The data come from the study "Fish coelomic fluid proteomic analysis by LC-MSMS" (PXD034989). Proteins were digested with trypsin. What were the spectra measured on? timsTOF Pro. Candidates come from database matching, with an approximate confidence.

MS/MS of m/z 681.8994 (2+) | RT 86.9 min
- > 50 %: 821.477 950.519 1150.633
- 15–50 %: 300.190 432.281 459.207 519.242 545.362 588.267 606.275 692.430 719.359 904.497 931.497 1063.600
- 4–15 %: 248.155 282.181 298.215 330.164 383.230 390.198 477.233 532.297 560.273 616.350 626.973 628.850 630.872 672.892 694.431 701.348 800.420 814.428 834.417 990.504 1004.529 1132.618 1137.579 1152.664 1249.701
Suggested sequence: LVSLEEFLIATK (almost certain)
Modifications: none; Molecular formula: C64H107N13O19; Calculated mass: 1361.7806 Da; Mass error: +2.7 ppm; Matched intensity: 68%; Bonds covered: 8 of 11; Order taken from the database: I9-K12
Peaks accounted for:
  950.519 y8+
  1150.633 y10+
  821.477 y7+
  692.430 y6+
  931.497 b8+
  545.362 y5+
  459.207 int SLEE
  432.281 y4+
  300.190 b3+
  1063.600 y9+
  519.242 int LEEF
  672.892 precursor-H2O++
  1132.618 y10-H2O+
  390.198 int EFL
  330.164 int SLE
  1249.701 y11+
  616.350 y11-H2O++
  282.181 b3-H2O+
  800.420 b7-H2O+
  532.297 y9++